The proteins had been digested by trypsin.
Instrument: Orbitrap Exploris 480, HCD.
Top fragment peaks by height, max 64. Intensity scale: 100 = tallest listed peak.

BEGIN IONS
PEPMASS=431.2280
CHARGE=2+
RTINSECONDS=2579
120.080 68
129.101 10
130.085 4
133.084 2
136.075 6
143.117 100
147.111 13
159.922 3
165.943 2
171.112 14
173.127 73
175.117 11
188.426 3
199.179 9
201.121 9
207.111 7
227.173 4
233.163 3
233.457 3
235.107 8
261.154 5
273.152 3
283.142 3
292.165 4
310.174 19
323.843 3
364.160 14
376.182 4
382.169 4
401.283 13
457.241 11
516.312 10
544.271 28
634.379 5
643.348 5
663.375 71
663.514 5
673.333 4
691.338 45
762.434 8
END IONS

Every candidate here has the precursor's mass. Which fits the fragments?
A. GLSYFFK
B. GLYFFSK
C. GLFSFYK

C: GLFSFYK. b and y ions matched in the spectrum: 3 for A, 3 for B and 6 for C.

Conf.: confident
Assignments:
Imm-F 120.080
y1-18 129.101
y1-17 130.085
Imm-Y 136.075
a2 143.117
y1 147.111
b2 171.112
FS-28 internal 207.111
FS internal 235.107
y2-18 292.165
y2 310.174
y3 457.241
y4 544.271
y5-18 673.333
y5 691.338